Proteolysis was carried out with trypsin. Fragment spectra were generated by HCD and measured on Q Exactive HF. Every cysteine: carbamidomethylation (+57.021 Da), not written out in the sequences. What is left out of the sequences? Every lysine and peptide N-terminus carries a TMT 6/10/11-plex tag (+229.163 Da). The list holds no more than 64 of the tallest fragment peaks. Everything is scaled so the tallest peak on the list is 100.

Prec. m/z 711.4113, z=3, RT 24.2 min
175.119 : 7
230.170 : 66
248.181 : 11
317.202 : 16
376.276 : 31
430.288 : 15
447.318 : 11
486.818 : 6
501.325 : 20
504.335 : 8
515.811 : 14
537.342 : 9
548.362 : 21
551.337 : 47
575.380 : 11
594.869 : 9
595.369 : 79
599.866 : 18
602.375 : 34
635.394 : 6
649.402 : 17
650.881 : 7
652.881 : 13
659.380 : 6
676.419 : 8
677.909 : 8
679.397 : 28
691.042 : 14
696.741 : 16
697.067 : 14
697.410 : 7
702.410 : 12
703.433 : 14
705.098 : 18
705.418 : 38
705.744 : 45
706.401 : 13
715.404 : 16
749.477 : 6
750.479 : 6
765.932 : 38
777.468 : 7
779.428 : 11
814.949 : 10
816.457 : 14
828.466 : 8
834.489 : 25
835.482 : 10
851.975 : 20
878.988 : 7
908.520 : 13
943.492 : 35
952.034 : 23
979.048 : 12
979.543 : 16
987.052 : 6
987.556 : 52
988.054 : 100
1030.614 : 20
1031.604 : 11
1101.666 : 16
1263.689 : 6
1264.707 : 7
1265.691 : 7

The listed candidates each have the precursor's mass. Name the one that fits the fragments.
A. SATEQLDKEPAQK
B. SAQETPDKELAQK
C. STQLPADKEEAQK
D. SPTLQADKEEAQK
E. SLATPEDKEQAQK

Selected: E, SLATPEDKEQAQK.

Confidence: 0.99
Assignments:
230.170,whole tag
317.202,b1+
376.276,y1+
430.288,b2+
501.325,b3+
504.335,y2+
575.380,y3+
595.369,y6++
602.375,b4+
650.881,b8++
652.881,y7++
703.433,y4+
705.418,prec-H2O+++
705.744,prec-NH3+++
706.401,b9-H2O++
715.404,b9++
765.932,y9++
779.428,b10++
814.949,b11++
816.457,y10++
828.466,b6+
851.975,y11++
878.988,b12++
908.520,y12++
943.492,b7+